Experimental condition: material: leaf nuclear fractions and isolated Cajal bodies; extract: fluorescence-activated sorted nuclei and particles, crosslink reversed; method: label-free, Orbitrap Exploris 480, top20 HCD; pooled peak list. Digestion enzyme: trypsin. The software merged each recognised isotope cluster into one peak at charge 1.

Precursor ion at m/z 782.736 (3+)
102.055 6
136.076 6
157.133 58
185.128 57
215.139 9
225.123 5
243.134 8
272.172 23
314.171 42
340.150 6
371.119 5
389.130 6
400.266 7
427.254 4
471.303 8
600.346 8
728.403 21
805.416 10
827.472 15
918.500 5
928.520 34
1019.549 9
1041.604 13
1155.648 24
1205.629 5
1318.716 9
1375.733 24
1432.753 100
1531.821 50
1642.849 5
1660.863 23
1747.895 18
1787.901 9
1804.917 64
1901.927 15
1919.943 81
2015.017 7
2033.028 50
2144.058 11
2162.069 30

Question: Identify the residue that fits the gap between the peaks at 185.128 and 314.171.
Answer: The gap amounts to 129.043; the matching residue is glutamate (E) at residue mass 129.043.

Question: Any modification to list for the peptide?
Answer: None to report.

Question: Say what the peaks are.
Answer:
* 272.172 = y2
* 400.266 = y3
* 471.303 = y4
* 600.346 = y5
* 728.403 = y6
* 827.472 = y7
* 928.520 = y8
* 1041.604 = y9
* 1155.648 = y10
* 1318.716 = y11
* 1375.733 = y12
* 1432.753 = y13
* 1531.821 = y14
* 1660.863 = y15
* 1747.895 = y16
* 1804.917 = y17
* 1919.943 = y18
* 2033.028 = y19
* 2162.069 = y20
* 185.128 = b2
* 314.171 = b3
* 427.254 = b4
* 1642.849 = y15-H2O
* 1787.901 = y17-NH3
* 1901.927 = y18-H2O
* 2015.017 = y19-H2O
* 2144.058 = y20-H2O
* 157.133 = a2
* 215.139 = internal LT
* 225.123 = internal LE-H2O
* 243.134 = internal LE
* 389.130 = internal DGSE
* 102.055 = imm(E)
* 136.076 = imm(Y)

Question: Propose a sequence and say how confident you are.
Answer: ALELDGSEVGGYNLTVQEAKPR (prob. 0.99)

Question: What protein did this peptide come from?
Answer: Nucleolin 1 isoform X1 (LOC104227888, A0A1U7WV45, Nicotiana sylvestris), residues 526 to 547; it is shared, with other genes numbering 3.

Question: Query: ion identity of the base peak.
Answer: The ion y13 accounts for m/z 1432.753: the last 13 residues (GGYNLTVQEAKPR), charge 1+.